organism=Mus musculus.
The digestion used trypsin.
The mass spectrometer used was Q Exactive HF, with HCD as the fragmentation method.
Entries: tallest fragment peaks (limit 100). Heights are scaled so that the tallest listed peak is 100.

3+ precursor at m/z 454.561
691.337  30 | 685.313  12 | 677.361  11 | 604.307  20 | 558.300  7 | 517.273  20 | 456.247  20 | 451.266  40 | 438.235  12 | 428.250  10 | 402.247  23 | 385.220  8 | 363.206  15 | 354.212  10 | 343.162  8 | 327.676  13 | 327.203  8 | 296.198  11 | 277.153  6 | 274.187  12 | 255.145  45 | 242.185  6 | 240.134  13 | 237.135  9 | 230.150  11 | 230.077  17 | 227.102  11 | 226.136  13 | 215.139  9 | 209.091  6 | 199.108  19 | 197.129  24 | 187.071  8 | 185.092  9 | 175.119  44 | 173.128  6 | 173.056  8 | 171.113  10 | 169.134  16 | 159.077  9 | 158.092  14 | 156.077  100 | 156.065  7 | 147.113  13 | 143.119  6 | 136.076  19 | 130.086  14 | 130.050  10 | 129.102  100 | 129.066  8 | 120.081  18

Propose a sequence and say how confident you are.
GGDPTKEPEPVVH
Match probability: 0.99
Alternatives: none

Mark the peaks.
y1 = 156.077, y4 2+ = 226.136, b3 = 230.077, y2-H2O = 237.135, y2 = 255.145, internal PVV = 296.198, internal PTK = 327.203, b7 2+ = 343.162, y3 = 354.212, y4 = 451.266, internal PTKE = 456.247, y6 = 677.361, b7 = 685.313

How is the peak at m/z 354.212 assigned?
What appears at m/z 354.212 is y3, namely the last 3 residues (VVH), charge 1+.

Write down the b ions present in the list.
b3 and b7.

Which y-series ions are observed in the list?
y1, y2, y3, y4 and y6.